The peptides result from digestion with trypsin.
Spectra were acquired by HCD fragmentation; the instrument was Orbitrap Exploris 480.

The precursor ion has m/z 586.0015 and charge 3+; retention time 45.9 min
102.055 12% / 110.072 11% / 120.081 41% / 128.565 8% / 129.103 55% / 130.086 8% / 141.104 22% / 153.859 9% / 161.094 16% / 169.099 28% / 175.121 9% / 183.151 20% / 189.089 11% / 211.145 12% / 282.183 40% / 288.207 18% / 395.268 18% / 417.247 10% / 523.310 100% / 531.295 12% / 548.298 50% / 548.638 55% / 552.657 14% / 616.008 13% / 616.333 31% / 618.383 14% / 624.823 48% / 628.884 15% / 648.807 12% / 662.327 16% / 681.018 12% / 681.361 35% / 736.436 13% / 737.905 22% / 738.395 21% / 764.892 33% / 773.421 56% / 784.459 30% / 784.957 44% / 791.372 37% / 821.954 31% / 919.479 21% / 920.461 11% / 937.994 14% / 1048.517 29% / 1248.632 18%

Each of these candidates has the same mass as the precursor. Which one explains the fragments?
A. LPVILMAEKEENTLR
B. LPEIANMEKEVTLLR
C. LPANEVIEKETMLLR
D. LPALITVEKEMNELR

LPALITVEKEMNELR, listed as D. Matched b and y ion counts: 5 for A, 5 for B, 7 for C and 17 for D.

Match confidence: fairly high, 90%
Identified fragments:
immonium E	102.055
internal-PA-CO	141.104
internal-PA	169.099
y1	175.121
a2	183.151
b2	211.145
b3	282.183
y2	288.207
b4	395.268
y3	417.247
y4	531.295
y10++	624.823
y5	662.327
y11++	681.361
y12++	737.905
y13++	773.421
y6	791.372
y14++	821.954
y7	919.479
y8	1048.517
y10	1248.632